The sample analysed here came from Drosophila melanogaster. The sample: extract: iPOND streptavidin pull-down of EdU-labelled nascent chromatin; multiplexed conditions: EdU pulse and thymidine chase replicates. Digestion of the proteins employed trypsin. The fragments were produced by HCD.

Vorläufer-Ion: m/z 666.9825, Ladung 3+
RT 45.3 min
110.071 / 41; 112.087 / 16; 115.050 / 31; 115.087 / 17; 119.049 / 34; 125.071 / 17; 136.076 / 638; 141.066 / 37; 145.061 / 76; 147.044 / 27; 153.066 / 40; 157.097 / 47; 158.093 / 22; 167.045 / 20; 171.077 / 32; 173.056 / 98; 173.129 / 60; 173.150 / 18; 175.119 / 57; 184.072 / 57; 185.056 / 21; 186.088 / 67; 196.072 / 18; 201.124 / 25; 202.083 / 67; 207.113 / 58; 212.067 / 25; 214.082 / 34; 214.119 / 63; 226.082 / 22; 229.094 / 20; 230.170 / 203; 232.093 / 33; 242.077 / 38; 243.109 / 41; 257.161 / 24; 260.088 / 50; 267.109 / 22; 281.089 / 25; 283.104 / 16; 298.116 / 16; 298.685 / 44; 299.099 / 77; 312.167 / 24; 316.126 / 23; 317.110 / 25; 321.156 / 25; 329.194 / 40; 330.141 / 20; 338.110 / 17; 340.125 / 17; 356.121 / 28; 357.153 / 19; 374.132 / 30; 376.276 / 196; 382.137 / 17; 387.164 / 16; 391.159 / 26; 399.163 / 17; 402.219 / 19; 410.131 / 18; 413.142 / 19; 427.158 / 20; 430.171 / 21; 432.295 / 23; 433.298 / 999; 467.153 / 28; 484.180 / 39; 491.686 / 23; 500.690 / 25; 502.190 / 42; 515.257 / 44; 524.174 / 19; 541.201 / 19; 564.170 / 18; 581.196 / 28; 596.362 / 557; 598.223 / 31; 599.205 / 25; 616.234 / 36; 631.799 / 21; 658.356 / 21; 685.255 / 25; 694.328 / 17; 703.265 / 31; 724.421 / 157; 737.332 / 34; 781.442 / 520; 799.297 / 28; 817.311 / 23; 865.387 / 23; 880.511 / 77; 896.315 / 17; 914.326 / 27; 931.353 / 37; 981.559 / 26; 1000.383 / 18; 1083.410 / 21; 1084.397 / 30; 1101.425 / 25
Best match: DGSGGQNSNNSTVGGAYGK[TMT6plex]
How sure: very strong
Modified residues: a TMT 6/10/11-plex tag on K19
Calculated mass: 1997.9242 Da
Mass error: +0.8 ppm
Cleavages seen: 16 of 18
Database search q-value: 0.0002
Measured neutral mass: 1997.926 Da
Identified fragments: 433.298 is y2+; 136.076 is imm. Y; 596.362 is y3+; 781.442 is y6+; 230.170 is cleaved tag; 376.276 is y1+; 724.421 is y5+; 173.056 is b2+; 880.511 is y7+; 299.099 is b4-H2O+; 145.061 is a2+; 186.088 is int GQ; 202.083 is int NS; 214.119 is int VGG; 173.129 is int TV-CO; 184.072 is int NS-H2O; 260.088 is b3+; 157.097 is int VG; 298.685 is y3++; 502.190 is b6+; 243.109 is int QN; 484.180 is b6-H2O+; 242.077 is b3-H2O+; 931.353 is b10+; 616.234 is b7+; 232.093 is a3+; 598.223 is b7-H2O+; 115.050 is int GG; 703.265 is b8+; 374.132 is b5+; 356.121 is b5-H2O+; 799.297 is b9-H2O+; 914.326 is b10-NH3+; 981.559 is y8+; 317.110 is b4+; 599.205 is b7-NH3+; 1101.425 is b12-H2O+; 201.124 is int TV; 685.255 is b8-H2O+; 316.126 is int NSN; 817.311 is b9+; 158.093 is int GQ-CO; 430.171 is int NSNN; 330.141 is int QNS; 229.094 is int NN; 357.153 is int GGQN; 1000.383 is b11-H2O+; 298.116 is int NSN-H2O; 387.164 is int GQNS